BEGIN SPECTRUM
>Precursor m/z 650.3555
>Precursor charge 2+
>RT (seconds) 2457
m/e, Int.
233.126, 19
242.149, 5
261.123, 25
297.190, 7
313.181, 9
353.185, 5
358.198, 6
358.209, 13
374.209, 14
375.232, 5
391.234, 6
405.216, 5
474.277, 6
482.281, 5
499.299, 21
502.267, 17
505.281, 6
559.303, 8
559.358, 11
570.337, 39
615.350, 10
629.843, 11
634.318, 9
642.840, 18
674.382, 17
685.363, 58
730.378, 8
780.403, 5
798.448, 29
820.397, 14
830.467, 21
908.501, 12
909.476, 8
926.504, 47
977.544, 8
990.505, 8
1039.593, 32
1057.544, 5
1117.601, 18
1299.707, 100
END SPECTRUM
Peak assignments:
y4 499.30
y5 +A 570.34
y6 +D 685.36
y7 +I 798.45
y8 +Q 926.50
y9 +I 1039.59
b2 +PY 261.12
b3 +I 374.21
b4 +Q 502.27
b5 +I 615.35
b6 +D 730.38
y8-H2O 908.50
y8-NH3 909.48
a2 233.13
precursor 1299.71
internal IQ 242.15
internal YIQ 405.22
Candidate sequences:
1. PYIQIDAPINR - 99%
Modifications: none | Molecular formula: C59H94N16O17 | Bond coverage: 6 of 10 | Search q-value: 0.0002 | Source protein: DegP/HtrA-family serine protease (CCNA_02846, A0A0H3CA51) | Neutral mass: 1298.696 Da | Residues the ladder does not order: P1-Y2, P8-R11

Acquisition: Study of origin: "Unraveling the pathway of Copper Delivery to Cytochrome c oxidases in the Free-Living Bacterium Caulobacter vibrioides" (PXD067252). Sample species: Caulobacter vibrioides NA1000. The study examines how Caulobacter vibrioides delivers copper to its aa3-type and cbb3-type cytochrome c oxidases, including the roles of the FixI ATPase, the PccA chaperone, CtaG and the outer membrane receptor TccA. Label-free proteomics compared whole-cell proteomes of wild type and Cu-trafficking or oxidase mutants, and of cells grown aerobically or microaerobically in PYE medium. Recorded for this sample: strain: NA1000; material: whole cells. enzyme=trypsin. Note that the instrument was timsTOF Pro.